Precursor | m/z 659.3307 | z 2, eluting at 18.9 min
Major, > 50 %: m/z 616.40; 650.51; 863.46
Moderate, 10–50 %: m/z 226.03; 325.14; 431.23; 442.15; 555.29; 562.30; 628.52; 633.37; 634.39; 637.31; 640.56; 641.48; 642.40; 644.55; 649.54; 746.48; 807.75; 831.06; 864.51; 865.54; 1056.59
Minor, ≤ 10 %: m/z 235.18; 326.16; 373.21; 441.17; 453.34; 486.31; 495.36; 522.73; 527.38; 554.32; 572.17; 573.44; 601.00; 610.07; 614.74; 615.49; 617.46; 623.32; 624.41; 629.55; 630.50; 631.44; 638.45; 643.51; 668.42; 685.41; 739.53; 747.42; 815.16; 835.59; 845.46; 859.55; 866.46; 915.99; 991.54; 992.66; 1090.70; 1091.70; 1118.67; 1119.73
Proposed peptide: QASGDIIAMQQR
Match probability: 0.99
PTMs: none | Calculated mass: 1316.6507 Da | Error: -2.9 ppm | Explained intensity: 39% | Backbone bonds with an ion: 5 of 11 | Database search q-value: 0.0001 | From protein: Metaxin glutathione S-transferase domain-containing protein (Tb10.70.7770, Q38CI9) | Protein positions: 226-237 | Species: Trypanosoma brucei | Precursor neutral mass: 1316.647 Da | Residues whose order the peaks leave open: Q1-A2, S3-I6, Q10-R12
Annotation: 431.23 (y3), 441.17 (b5-H2O), 442.15 (b5-NH3), 554.32 (b6-H2O), 555.29 (b6-NH3), 562.30 (y4), 572.17 (b6), 616.40 (y5-NH3), 617.46 (y5-NH3 13C), 633.37 (y5), 634.39 (y5 13C), 650.51 (precursor-H2O++), 668.42 (b7-NH3), 685.41 (b7), 739.53 (b8-NH3), 746.48 (y6), 747.42 (y6 13C), 1118.67 (y10), 1119.73 (y10 13C)

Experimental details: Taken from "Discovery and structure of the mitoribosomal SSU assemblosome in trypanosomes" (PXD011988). The sample was prepared from Trypanosoma brucei brucei TREU927. Recorded for this sample: strain: TREU927; material: affinity-purified mitoribosomal small subunit assembly intermediate. For digestion, trypsin was used. Data acquired on LTQ Orbitrap Elite. Low-resolution MS/MS; allow 0.5 m/z on fragment masses.